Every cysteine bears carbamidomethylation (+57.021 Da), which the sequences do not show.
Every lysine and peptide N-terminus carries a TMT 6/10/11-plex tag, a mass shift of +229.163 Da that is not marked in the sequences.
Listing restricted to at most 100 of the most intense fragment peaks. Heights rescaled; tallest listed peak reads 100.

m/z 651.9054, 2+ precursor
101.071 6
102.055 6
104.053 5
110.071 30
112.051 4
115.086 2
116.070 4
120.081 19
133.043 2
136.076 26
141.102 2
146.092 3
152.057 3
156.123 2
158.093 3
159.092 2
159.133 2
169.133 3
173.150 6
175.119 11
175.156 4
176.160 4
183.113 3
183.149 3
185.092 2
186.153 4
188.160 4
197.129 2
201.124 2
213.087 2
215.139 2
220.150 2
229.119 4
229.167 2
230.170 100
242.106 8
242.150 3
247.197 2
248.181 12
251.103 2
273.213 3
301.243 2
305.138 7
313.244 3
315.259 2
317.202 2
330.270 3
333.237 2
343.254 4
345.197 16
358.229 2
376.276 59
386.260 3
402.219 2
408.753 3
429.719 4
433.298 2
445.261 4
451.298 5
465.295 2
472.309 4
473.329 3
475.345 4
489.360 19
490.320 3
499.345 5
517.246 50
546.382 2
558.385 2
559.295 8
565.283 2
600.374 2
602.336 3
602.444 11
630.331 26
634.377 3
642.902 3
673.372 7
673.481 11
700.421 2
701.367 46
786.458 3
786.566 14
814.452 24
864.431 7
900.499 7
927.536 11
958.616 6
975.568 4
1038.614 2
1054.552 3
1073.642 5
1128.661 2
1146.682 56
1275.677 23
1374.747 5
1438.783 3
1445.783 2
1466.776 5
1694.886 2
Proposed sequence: DGDLALLK
Probability: 99%
PTMs: only the fixed ones | Intensity explained: 50% | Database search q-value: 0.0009 | Source protein: Isoform 3 of Formin-1 (FMN1, Q68DA7-3) | Location: 302-309 | Order not fixed by the main ion series: none
Labelled peaks: 230.170 whole tag; 317.202 a(1); 345.197 b(1); 376.276 y(1); 402.219 b(2); 451.298 y(6)++; 489.360 y(2); 517.246 b(3); 602.336 a(4); 602.444 y(3); 630.331 b(4); 642.902 p-H2O++; 673.372 a(5); 673.481 y(4); 701.367 b(5); 786.458 a(6); 786.566 y(5); 814.452 b(6); 927.536 b(7); 958.616 y(7)

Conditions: The origin of the sample is Homo sapiens. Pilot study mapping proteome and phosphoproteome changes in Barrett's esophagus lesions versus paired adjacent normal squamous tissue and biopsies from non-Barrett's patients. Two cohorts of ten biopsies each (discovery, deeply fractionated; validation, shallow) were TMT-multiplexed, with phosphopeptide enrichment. Sample details: material: esophageal biopsy; multiplexed: Barrett's esophagus, paired adjacent normal and non-Barrett's control biopsies. The protein sample was treated with trypsin for digestion. Which instrument? Q Exactive HF-X. Fragment m/z values are singly charged equivalents where a charge could be assigned, and as recorded otherwise.